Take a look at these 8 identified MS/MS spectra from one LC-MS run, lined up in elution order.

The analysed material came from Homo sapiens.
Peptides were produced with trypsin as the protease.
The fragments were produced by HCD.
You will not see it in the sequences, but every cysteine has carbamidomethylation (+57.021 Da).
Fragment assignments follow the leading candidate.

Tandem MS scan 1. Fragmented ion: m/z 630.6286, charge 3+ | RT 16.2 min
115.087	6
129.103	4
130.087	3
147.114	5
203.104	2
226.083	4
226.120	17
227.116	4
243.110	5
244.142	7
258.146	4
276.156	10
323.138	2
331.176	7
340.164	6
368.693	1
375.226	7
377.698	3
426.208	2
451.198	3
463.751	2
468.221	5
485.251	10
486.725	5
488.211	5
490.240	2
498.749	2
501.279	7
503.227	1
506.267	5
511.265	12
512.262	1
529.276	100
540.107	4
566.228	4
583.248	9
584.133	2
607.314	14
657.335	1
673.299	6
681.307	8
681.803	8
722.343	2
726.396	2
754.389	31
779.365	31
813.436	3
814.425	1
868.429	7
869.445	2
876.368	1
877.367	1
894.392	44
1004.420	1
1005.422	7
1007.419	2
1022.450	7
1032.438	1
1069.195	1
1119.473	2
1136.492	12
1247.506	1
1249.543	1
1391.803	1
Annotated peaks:
129.103	y1-H2O+
130.087	y1-NH3+
147.114	y1+
226.120	internal-PQ
227.116	b2-NH3+
243.110	internal-QN
244.142	b2+
258.146	y2-H2O+
276.156	y2+
331.176	b3+
340.164	internal-PQN
368.693	b7-H2O++
375.226	y3+
377.698	b7++
426.208	b8-NH3++
468.221	internal-PQNQ
490.240	b9-NH3++
498.749	b9++
501.279	a5+
506.267	y4+
511.265	b5-H2O+
529.276	b5+
583.248	internal-PQNQD
607.314	y5+
681.307	y12++
681.803	y12++ 13C
722.343	y6+
726.396	a7+
754.389	b7+
779.365	y7+
868.429	b8+
877.367	y8-NH3+
894.392	y8+
1005.422	y9-NH3+
1022.450	y9+
1119.473	y10-NH3+
1136.492	y10+
Top hit: SRSPTPQNQDGDTMVEK
How sure: 0.99
Runners-up: none close
PTMs: none
Order not fixed by the main ion series: S1-R2, P4-T5, P6-Q7

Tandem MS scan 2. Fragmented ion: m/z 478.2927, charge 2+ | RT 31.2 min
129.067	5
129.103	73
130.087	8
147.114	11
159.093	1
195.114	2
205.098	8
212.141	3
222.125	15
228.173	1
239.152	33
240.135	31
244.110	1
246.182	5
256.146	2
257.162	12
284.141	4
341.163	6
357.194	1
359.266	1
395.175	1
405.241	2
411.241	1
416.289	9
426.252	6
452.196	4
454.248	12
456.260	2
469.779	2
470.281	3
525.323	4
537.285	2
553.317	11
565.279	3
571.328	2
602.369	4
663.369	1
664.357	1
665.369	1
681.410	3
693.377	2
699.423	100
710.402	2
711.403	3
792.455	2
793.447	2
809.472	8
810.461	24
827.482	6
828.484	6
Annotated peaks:
129.103	y1-H2O+
130.087	y1-NH3+
147.114	y1+
159.093	imm(W)
228.173	y2-H2O+
239.152	b2-H2O+
240.135	b2-NH3+
244.110	internal-WG
246.182	y2+
256.146	internal-PW-CO
257.162	b2+
284.141	internal-PW
341.163	internal-PWG
357.194	internal-WGL
359.266	y3+
405.241	b7++
416.289	y4+
454.248	internal-PWGL
456.260	internal-WGLV
469.779	p-NH3++
553.317	internal-PWGLV
602.369	y5+
693.377	b6-NH3+
699.423	y6+
710.402	b6+
809.472	b7+
810.461	y7-NH3+
827.482	y7+
828.484	y7+ 13C
Top hit: KQPWGLVK
How sure: 0.99
Runners-up: none close
PTMs: none
Order not fixed by the main ion series: none

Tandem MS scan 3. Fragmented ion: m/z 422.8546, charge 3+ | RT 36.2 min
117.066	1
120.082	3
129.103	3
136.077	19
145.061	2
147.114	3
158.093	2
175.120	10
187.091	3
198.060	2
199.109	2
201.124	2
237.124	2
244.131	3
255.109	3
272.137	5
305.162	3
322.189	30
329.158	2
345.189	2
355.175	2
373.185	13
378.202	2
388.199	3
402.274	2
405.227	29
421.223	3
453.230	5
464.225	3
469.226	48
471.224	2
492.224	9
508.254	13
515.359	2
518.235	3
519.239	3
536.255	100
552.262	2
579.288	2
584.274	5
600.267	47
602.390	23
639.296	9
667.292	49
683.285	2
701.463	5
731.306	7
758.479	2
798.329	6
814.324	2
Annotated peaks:
120.082	imm(F)
136.077	imm(Y)
158.093	y1-NH3+
175.120	y1+
255.109	b2-NH3+
272.137	b2+
305.162	y2-NH3+
322.189	y2+
345.189	a3+
355.175	b3-H2O+
373.185	b3+
405.227	y3-CH4SO+
421.223	internal-RTY
469.226	y3+
508.254	a4+
518.235	b4-H2O+
536.255	b4+
552.262	internal-RTYM
600.267	y4+
639.296	a5+
667.292	b5+
731.306	y5+
798.329	b6+
Top hit: DRTYMMM[+15.9949]FR
How sure: 0.85
Runners-up: DRTYMM[+15.9949]MFR 0.10
PTMs: oxidation on M7
Order not fixed by the main ion series: D1-R2

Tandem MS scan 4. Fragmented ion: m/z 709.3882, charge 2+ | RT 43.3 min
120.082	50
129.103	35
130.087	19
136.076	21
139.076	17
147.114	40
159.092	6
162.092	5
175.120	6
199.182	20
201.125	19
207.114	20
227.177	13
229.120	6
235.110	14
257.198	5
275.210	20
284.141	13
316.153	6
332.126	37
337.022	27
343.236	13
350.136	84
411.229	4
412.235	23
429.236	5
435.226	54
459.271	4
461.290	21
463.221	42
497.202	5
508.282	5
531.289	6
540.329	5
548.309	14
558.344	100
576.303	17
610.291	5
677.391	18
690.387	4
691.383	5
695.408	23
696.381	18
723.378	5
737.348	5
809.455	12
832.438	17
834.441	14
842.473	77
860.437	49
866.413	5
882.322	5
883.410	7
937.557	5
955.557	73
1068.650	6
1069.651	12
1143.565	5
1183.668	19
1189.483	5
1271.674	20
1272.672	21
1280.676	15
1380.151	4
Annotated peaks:
120.082	imm(F)
129.103	y1-H2O+
130.087	y1-NH3+
147.114	y1+
159.092	imm(W)
199.182	internal-II-CO
201.125	internal-DI-CO
207.114	a2+
227.177	internal-II
229.120	internal-DI
235.110	b2+
257.198	y2-H2O+
275.210	y2+
284.141	internal-PW
316.153	internal-SDI
332.126	b3-H2O+
350.136	b3+
412.235	internal-PWK
429.236	internal-SDII
435.226	a4+
461.290	y3+
463.221	b4+
540.329	y4-H2O+
548.309	a5+
558.344	y4+
576.303	b5+
695.408	y5+
723.378	b6+
832.438	a7+
842.473	y6+
860.437	b7+
955.557	y7+
1068.650	y8+
1143.565	b9+
1183.668	y9+
1271.674	b10+
1272.672	b10+ 13C
Top hit: FSDIIFHPWKK
How sure: 0.99
Runners-up: none close
PTMs: none
Order not fixed by the main ion series: F1-S2

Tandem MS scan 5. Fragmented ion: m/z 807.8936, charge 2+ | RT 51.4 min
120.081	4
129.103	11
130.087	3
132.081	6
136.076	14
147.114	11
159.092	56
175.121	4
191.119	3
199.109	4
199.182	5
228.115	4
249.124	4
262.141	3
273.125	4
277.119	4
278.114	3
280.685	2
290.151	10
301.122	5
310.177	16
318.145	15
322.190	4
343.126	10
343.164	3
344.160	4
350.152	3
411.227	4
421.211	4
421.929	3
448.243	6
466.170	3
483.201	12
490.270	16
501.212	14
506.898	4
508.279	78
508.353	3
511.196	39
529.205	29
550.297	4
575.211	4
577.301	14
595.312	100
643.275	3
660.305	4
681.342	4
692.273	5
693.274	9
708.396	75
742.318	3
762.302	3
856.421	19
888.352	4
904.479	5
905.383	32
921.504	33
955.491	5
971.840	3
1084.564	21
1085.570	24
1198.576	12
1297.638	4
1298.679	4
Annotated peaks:
129.103	y1-H2O+
130.087	y1-NH3+
136.076	imm(Y)
147.114	y1+
159.092	imm(W)
199.109	internal-PT
278.114	internal-YN
310.177	y2+
350.152	internal-WY
411.227	y3+
490.270	y4-H2O+
508.279	y4+
577.301	y5-H2O+
595.312	y5+
708.396	y6+
904.479	y8-NH3+
921.504	y8+
1084.564	y9+
1085.570	y9+ 13C
Top hit: [+42.0106]-SQSWYNVLSPTYK
How sure: 0.90
Runners-up: none close
PTMs: acetylation on the N-terminus
Order not fixed by the main ion series: S1-W4, N6-V7

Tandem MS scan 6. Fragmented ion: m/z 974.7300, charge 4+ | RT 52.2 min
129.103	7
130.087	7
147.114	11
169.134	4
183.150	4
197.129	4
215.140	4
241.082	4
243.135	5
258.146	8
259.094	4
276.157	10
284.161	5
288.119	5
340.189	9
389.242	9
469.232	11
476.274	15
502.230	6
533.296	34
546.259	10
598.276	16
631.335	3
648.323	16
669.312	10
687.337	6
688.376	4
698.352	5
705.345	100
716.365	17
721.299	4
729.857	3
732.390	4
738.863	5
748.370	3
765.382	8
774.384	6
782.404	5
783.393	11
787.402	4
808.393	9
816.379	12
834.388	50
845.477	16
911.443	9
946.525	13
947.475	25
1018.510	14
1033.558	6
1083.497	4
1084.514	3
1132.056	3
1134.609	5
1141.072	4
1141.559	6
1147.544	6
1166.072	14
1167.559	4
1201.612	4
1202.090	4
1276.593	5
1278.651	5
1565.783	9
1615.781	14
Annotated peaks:
129.103	y1-H2O+
130.087	y1-NH3+
147.114	y1+
169.134	internal-PV-CO
197.129	internal-PV
215.140	internal-IT
241.082	internal-EE-H2O
243.135	internal-LE
258.146	y2-H2O+
259.094	internal-EE
276.157	y2+
284.161	internal-PVS
288.119	internal-SEA
340.189	internal-PLE
389.242	y3+
469.232	internal-PLEE
476.274	y4+
533.296	y5+
546.259	internal-PVSFD
598.276	internal-PLEEE
648.323	y6+
669.312	internal-PLEEEA
687.337	y7-H2O+
705.345	y7+
732.390	b7+
738.863	b15-H2O++
774.384	b16-H2O++
783.393	b16++
808.393	y15++
816.379	y8-H2O+
834.388	y8+
845.477	b8+
946.525	b9+
947.475	y9+
1018.510	y10+
1033.558	b10+
1132.056	b23-H2O++
1134.609	b11+
1141.072	b23++
1147.544	y11+
1166.072	y22++
1276.593	y12+
1278.651	b13+
1565.783	b16+
1615.781	y15+
Top hit: KSITNSTLTSTGSSEAPVSFDGLPLEEEALEGDGSLEK
How sure: 0.99
Runners-up: none close
PTMs: none
Order not fixed by the main ion series: K1-T7, G12-S13, S14-A16, P17-L23, P24-E26

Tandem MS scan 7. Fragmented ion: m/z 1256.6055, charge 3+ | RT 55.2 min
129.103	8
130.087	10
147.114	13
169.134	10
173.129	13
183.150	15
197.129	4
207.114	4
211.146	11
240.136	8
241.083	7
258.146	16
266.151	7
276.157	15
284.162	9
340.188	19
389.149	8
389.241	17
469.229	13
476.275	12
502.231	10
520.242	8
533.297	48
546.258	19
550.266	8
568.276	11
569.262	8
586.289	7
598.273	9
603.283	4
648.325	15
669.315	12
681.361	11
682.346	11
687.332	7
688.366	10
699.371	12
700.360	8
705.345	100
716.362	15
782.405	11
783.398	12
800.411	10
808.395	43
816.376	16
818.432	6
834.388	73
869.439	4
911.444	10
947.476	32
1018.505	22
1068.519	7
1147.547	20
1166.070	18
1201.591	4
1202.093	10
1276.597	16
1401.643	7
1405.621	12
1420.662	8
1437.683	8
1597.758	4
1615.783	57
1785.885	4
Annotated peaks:
129.103	y1-H2O+
130.087	y1-NH3+
147.114	y1+
169.134	internal-PV-CO
173.129	a2+
183.150	internal-LP-CO
197.129	internal-PV
211.146	internal-LP
258.146	y2-H2O+
276.157	y2+
284.162	b3-H2O+
340.188	internal-PLE
389.241	y3+
469.229	internal-PLEE
476.275	y4+
533.297	y5+
546.258	internal-PVSFD
586.289	b6-H2O+
598.273	internal-PLEEE
603.283	internal-PVSFDG
648.325	y6+
669.315	internal-PLEEEA
687.332	y7-H2O+
699.371	b7-H2O+
700.360	b7-NH3+
705.345	y7+
800.411	b8-H2O+
808.395	y15++
816.376	y8-H2O+
818.432	b8+
834.388	y8+
947.476	y9+
1018.505	y10+
1147.547	y11+
1166.070	y22++
1201.591	y23++
1202.093	y23++ 13C
1276.597	y12+
1420.662	b15-NH3+
1437.683	b15+
1597.758	y15-H2O+
1615.783	y15+
1785.885	y17+
Top hit: SITNSTLTSTGSSEAPVSFDGLPLEEEALEGDGSLEK
How sure: 0.99
Runners-up: none close
PTMs: none
Order not fixed by the main ion series: S1-T8, S9-E14, P16-D20, G21-L22, P23-E25

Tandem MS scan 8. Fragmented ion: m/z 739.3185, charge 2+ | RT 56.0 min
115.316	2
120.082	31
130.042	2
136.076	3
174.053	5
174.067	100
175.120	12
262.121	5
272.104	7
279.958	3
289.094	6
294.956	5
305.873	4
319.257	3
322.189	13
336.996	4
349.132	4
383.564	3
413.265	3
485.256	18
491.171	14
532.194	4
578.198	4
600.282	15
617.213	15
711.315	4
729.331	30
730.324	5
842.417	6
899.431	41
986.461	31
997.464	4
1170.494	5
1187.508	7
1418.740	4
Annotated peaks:
120.082	imm(F)
136.076	imm(Y)
175.120	y1+
322.189	y2+
485.256	y3+
600.282	y4+
711.315	y5-H2O+
729.331	y5+
730.324	p-H2O++
842.417	y6+
899.431	y7+
986.461	y8+
Top hit: [+43.0058]-N[+0.9840]FWSGLEDYFR
How sure: 0.85
Runners-up: something unlisted 0.15
PTMs: carbamylation on the N-terminus and deamidation on N1
Order not fixed by the main ion series: N1-W3